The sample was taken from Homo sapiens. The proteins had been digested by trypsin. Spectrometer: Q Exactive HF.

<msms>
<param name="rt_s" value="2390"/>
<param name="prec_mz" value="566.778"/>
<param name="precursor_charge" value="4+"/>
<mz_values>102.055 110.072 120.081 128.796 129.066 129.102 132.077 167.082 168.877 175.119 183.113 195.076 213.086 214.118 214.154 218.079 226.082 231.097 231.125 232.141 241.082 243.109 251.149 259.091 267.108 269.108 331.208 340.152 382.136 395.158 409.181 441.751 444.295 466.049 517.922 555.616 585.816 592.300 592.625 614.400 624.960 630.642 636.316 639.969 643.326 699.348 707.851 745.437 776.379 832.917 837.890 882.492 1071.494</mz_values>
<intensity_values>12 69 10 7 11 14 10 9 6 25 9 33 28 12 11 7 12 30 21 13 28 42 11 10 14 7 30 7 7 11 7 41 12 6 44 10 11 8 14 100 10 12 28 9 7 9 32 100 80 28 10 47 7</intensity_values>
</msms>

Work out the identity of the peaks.
175.119 y1 +R
232.141 y2 +G
331.208 y3 +V
444.295 y4 +L
614.400 y6 +GL
745.437 y7 +M
882.492 y8 +H
441.751 y8 2+
585.816 y10 2+ +C(cam)K
643.326 y11 2+ +D
707.851 y12 2+ +E
776.379 y13 2+ +H
517.922 y13 3+
832.917 y14 2+ +I
555.616 y14 3+
636.316 y16 3+ +NQ
259.091 b2 +EE
241.082 b2-H2O
340.152 b3-H2O
102.055 a1
231.097 a2
214.118 int. VN
243.109 int. NQ
251.149 int. IH
267.108 int. HE
269.108 int. HM
382.136 int. HED
110.072 H immonium

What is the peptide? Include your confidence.
- EEVNQIHEDC(cam)KHMGLLVGR | confident

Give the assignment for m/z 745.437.
It is y7 at m/z 745.437: the last 7 residues (MGLLVGR), charge 1+.

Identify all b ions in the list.
b2.